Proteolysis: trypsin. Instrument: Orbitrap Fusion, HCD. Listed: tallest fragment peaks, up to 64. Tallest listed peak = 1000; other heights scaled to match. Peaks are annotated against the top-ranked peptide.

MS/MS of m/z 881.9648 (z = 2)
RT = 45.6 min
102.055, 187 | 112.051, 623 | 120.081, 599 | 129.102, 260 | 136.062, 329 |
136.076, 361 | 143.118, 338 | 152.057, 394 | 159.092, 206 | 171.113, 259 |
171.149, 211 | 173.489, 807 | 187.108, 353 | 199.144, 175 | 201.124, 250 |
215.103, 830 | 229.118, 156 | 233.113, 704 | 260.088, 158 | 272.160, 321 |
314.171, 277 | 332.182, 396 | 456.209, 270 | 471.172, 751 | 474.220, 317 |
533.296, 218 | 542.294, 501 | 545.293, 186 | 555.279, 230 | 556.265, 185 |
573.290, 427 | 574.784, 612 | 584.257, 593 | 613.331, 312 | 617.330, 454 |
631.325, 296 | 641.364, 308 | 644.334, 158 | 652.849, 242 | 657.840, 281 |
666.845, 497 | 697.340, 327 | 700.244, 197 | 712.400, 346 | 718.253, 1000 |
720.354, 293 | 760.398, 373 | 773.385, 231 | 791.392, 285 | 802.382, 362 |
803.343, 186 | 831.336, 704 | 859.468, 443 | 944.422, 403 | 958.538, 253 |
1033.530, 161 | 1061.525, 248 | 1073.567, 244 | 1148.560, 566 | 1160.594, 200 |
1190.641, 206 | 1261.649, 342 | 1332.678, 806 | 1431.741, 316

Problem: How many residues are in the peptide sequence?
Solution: Its length is 17 residues.

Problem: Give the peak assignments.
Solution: 233.113 (y2 +DV); 332.182 (y3 +V); 1190.641 (y11); 272.160 (b3 +TGI); 474.220 (b5 +SD); 573.290 (b6 +V); 720.354 (b7 +F); 791.392 (b8 +A); 1033.530 (b10 +KN); 1148.560 (b11 +D); 574.784 (b11++); 1261.649 (b12 +L); 631.325 (b12++); 1332.678 (b13 +A); 666.845 (b13++); 1431.741 (b14 +V); 215.103 (y2-H2O); 314.171 (y3-H2O); 456.209 (b5-H2O); 555.279 (b6-H2O); 773.385 (b8-H2O); 657.840 (b13-H2O++); 545.293 (a6); 143.118 (int(GI-CO)); 171.113 (int(GI)); 171.149 (int(VV-CO)); 199.144 (int(VV)); 201.124 (int(IS)); 229.118 (int(DL)); 120.081 (F immonium)

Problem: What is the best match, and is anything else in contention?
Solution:
#1 TGISDVFAKNDLAVVDV (99%)

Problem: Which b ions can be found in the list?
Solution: b3, b5, b6, b7, b8, b10, b11, b12, b13 and b14.

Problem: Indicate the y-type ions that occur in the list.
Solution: y2, y3 and y11.